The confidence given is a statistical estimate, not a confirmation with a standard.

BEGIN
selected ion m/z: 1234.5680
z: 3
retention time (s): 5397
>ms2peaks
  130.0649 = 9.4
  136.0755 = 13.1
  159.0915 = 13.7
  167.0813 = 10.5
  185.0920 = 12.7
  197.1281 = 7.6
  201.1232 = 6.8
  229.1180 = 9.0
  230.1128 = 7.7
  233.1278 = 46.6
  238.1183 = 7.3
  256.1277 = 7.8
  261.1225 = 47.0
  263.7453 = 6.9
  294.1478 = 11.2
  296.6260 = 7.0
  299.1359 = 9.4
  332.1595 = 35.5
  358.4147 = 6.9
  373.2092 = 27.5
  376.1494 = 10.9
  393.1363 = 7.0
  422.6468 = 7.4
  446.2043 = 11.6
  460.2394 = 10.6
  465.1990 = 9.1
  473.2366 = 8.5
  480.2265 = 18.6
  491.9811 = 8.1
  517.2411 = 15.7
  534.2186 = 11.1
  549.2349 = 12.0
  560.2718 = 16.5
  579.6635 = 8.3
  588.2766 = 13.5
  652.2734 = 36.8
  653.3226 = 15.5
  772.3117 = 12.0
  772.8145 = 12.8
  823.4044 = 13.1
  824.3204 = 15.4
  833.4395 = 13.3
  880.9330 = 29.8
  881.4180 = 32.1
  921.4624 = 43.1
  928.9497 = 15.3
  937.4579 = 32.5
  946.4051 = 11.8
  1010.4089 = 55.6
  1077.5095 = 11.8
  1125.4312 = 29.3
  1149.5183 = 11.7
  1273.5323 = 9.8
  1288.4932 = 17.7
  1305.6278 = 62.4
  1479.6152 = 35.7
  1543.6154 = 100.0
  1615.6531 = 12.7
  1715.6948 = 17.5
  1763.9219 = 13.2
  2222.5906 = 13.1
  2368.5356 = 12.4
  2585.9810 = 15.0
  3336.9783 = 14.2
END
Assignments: y2 +M[Oxidation]K = 294.1478 | y3 +W = 480.2265 | y5 +GD = 652.2734 | y7 +GD = 824.3204 | y8 +W = 1010.4089 | y9 +D = 1125.4312 | y10 +Y = 1288.4932 | y13 +PSA = 1543.6154 | y13^2 = 772.3117 | y15 +TA = 1715.6948 | b2 +ID = 229.1180 | b5 +PYA = 560.2718 | b10 = 1149.5183 | b11 +R = 1305.6278 | b11^2 = 653.3226 | b17^2 = 937.4579 | y5-CH4SO = 588.2766 | y8-CH4SO = 946.4051 | y13-CH4SO = 1479.6152 | b17-NH3^2 = 928.9497 | a2 = 201.1232 | internal PS-H2O = 167.0813 | internal PS = 185.0920 | internal TAG = 230.1128 | internal PY-CO = 233.1278 | internal APS-H2O = 238.1183 | internal APS = 256.1277 | internal PY = 261.1225 | internal PYA = 332.1595 | internal DPY = 376.1494 | internal PYAN = 446.2043 | internal PYANA = 517.2411 | internal PSAYD = 534.2186 | Imm-Y = 136.0755 | Imm-W = 159.0915 | y13^2 M+1 = 772.8145
ID: IDPYANAFQERPETAGLITAPSAYDWGDGDWM[Oxidation]K
Assignment confidence: 90%
PTMs: oxidation on M32
Chemical formula: C166H237N41O54S
Monoisotopic mass: 3700.6780 Da
Precursor mass error: +1.1 ppm
Bonds covered: 14 of 32
Species: Candidatus Thiodictyon
Order taken from the database: I1-D2, P3-A5, N6-E10, P12-L17, T19-A20, P21-A23, G27-D28, G29-D30, M32-K33

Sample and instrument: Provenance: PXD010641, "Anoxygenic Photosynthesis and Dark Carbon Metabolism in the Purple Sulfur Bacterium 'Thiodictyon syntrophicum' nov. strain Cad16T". Sample: Candidatus Thiodictyon syntrophicum str. Cad16. Protease: trypsin. How were the spectra acquired? On Q Exactive, using HCD.